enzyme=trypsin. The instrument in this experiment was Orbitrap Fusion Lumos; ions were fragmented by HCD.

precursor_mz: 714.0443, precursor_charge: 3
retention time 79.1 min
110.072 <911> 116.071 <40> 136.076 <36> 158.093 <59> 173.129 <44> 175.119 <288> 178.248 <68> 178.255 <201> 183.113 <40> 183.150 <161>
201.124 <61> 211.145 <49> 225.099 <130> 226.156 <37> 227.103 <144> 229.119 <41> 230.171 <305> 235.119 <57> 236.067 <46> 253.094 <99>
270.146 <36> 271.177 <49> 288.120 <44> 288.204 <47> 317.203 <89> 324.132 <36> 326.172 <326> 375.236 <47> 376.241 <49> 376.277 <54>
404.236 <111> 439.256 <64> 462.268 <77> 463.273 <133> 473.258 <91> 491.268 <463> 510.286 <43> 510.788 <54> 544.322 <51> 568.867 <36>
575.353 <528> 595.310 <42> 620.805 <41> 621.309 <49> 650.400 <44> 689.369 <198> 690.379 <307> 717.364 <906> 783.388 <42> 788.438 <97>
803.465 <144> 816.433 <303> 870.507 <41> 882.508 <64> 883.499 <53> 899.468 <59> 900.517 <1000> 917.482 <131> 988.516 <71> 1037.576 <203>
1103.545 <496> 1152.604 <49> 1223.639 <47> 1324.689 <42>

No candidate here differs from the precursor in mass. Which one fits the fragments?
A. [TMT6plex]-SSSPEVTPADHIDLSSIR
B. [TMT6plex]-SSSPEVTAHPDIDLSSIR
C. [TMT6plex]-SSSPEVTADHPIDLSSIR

Which one? C, [TMT6plex]-SSSPEVTADHPIDLSSIR.

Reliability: 99%
Fragment matches: {"imm H": 110.072, "y1-17": 158.093, "internal VT-28": 173.129, "y1": 175.119, "internal VT-18": 183.113, "internal PI-28": 183.150, "internal VT": 201.124, "internal PI": 211.145, "internal DH-28": 225.099, "internal PE": 227.103, "internal EV": 229.119, "whole tag": 230.171, "internal HP": 235.119, "internal DH": 253.094, "y2-17": 271.177, "internal TAD": 288.120, "y2": 288.204, "b1": 317.203, "internal ADH": 324.132, "internal PEV": 326.172, "y3": 375.236, "a2": 376.241, "b2": 404.236, "internal PIDL": 439.256, "y4": 462.268, "a3": 463.273, "b3-18": 473.258, "b3": 491.268, "y9-18^2+": 510.286, "y9-18^2+ M+1": 510.788, "y5": 575.353, "b10^2+": 620.805, "b10^2+ M+1": 621.309, "a5": 689.369, "y6": 690.379, "b5": 717.364, "b13^2+": 783.388, "a6": 788.438, "y7": 803.465, "b6": 816.433, "y8-18": 882.508, "y8-17": 883.499, "b7-18": 899.468, "y8": 900.517, "b7": 917.482, "b8": 988.516, "y9": 1037.576, "b9": 1103.545, "y10": 1152.604, "y11": 1223.639, "y12": 1324.689}